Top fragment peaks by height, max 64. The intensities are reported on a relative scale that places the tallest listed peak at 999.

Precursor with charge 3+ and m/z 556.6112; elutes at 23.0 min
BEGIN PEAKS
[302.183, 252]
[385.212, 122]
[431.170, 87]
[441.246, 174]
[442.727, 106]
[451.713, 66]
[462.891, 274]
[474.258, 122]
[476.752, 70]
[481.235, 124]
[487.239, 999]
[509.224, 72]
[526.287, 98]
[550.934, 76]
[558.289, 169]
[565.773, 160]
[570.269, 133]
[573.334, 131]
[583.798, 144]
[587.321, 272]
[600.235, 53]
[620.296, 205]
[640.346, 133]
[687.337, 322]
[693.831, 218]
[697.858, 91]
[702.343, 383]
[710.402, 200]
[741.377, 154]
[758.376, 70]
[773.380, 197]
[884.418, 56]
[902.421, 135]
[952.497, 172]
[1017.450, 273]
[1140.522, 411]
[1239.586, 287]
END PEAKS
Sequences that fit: {"WSDLDVNQHVNNVK": 0.99}
Modifications: none; Molecular formula: C72H110N22O24; Calculated monoisotopic mass: 1666.8063 Da; Intensity explained: 20%; Cleavages seen: 9 of 13; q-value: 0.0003; Stretches of unproven order: N7-Q8, N11-K14
Annotation:
474.258 y4
476.752 y8^2
526.287 y9^2
550.934 precursor-17^3
573.334 y5
583.798 y10^2
640.346 y11^2
697.858 y12^2
710.402 y6
741.377 y13^2
952.497 y8

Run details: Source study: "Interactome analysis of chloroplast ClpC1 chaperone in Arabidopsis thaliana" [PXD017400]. Sample species: Arabidopsis thaliana. Experimental condition: material: rosette leaf, StrepTactin affinity eluate. Proteolysis was carried out with trypsin. Recorded on Q Exactive.